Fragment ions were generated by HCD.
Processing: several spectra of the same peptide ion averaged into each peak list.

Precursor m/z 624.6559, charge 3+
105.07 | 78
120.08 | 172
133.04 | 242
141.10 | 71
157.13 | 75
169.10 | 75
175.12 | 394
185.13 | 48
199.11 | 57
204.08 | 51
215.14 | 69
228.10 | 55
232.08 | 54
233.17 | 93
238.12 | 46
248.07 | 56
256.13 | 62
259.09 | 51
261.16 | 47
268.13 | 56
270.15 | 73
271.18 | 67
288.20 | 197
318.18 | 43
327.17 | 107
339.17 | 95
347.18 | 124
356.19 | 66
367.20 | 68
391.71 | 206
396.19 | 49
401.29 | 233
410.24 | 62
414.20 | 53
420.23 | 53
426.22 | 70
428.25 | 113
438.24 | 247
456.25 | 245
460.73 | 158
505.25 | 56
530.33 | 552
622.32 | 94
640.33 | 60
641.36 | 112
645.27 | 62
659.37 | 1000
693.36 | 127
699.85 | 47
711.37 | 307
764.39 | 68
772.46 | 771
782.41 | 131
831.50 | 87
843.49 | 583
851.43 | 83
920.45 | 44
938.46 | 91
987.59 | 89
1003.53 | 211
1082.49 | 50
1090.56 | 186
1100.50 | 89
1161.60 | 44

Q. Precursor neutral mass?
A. The m/z less the proton mass (1.00728), all multiplied by 3, is 1870.946 Da.

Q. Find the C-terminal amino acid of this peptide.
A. It is arginine (R).

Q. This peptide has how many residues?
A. Residue count: 18.

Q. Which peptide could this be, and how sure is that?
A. APTSVPSAASC(+57.02)ALEEILR
Probability correct: 98%

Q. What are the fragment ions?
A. y(1) at 175.12; y(2) at 288.20; y(3) at 401.29; y(4) at 530.33; y(5) at 659.37; y(6) at 772.46; y(7) at 843.49; y(8) at 1003.53; y(9) at 1090.56; y(10) at 1161.60; b(2) at 169.10; b(3) at 270.15; b(5) at 456.25; b(7) at 640.33; b(8) at 711.37; b(9) at 782.41; b(12) at 1100.50; y(2)-NH3 at 271.18; y(5)-H2O at 641.36; y(13)-H2O²⁺ at 699.85; b(4)-H2O at 339.17; b(5)-H2O at 438.24; b(7)-H2O at 622.32; b(8)-H2O at 693.36; b(9)-H2O at 764.39; b(10)-H2O at 851.43; b(12)-H2O at 1082.49; a(2) at 141.10; a(5) at 428.25; int. AL-CO at 157.13; int. AL at 185.13; int. PT at 199.11; int. C(+57.02)A-CO at 204.08; int. C(+57.02)A at 232.08; int. PSA-H2O at 238.12; int. SC(+57.02) at 248.07; int. PSA at 256.13; int. EE at 259.09; int. PSAA at 327.17; int. PSAAS at 414.20; immonium C(cam) at 133.04

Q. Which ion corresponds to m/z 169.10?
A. That's b(2) at m/z 169.10, in other words the first 2 residues (AP), charge 1+.

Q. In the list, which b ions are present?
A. b2, b3, b5, b7, b8, b9 and b12.

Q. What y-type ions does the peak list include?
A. y1, y2, y3, y4, y5, y6, y7, y8, y9 and y10.

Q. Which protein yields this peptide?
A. Probable hypoxanthine oxidase XdhD (xdhD, Q46814), residues 609 to 626.